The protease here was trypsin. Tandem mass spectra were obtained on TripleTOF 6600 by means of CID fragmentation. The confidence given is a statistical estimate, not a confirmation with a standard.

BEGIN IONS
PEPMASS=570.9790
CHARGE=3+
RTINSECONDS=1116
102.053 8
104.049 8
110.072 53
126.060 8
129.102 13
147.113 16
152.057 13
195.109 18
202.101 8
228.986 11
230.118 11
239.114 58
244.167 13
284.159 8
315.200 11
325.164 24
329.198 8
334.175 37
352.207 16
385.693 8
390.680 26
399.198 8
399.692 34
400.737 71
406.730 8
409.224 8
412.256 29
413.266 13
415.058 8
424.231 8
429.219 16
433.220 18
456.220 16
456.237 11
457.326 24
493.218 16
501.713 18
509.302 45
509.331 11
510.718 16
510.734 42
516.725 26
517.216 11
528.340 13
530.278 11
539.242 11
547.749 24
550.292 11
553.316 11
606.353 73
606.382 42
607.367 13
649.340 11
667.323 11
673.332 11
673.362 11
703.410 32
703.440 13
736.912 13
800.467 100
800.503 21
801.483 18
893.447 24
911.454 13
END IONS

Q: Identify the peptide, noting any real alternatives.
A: HTPPPHMIPPPPPPAK, probability 99%

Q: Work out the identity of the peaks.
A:
- y1, 147.113
- y3, 315.200
- y4, 412.256
- y5, 509.302
- y6, 606.353
- y7, 703.410
- y7^2+, 352.207
- y8, 800.467
- y8^2+, 400.737
- y14^2+, 736.912
- b2, 239.114
- b4, 433.220
- b5, 530.278
- b6, 667.323
- b6^2+, 334.175
- b7^2+, 399.692
- b8, 911.454
- b8^2+, 456.237
- y1-H2O, 129.102
- b6-H2O^2+, 325.164
- b7-H2O^2+, 390.680
- b8-H2O, 893.447
- immonium H, 110.072